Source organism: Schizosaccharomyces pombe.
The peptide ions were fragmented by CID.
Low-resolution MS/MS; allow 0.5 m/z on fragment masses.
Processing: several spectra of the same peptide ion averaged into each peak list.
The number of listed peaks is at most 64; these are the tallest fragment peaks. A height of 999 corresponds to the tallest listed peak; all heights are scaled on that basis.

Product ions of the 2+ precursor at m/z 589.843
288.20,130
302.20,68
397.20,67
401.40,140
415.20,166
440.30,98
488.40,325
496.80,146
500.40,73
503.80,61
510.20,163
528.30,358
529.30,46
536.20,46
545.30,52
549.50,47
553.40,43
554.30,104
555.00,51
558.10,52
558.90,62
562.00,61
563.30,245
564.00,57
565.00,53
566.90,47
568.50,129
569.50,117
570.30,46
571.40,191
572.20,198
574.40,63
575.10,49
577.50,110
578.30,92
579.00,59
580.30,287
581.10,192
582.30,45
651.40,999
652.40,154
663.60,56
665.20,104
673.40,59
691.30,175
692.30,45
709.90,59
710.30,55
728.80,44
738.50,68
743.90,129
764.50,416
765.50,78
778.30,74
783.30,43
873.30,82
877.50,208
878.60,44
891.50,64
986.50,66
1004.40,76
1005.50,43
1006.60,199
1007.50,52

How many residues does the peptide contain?
Residue count: 10.

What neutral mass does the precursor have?
Evaluating 2 × (m/z − 1.00728) gives 1177.671 Da.

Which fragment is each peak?
y2 +LR = 288.20 | y3 +I = 401.40 | y4 +S = 488.40 | y5 +Y = 651.40 | y6 +I = 764.50 | y7 +L = 877.50 | y8 +E = 1006.60 | y8 2+ = 503.80 | b3 +TAE = 302.20 | b4 +L = 415.20 | b5 +I = 528.30 | b6 +Y = 691.30 | b7 +S = 778.30 | b8 +I = 891.50 | b4-H2O = 397.20 | b5-H2O = 510.20 | b6-H2O = 673.40 | b9-H2O = 986.50 | b5 isotope = 529.30 | y5 isotope = 652.40 | b6 isotope = 692.30 | y6 isotope = 765.50 | y7 isotope = 878.60 | y8 isotope = 1007.50

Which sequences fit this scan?
TAELIYSILR
Estimated probability: 99%
Other possibilities: none

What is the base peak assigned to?
m/z 651.40 = y5; the last 5 residues (YSILR), charge 1+.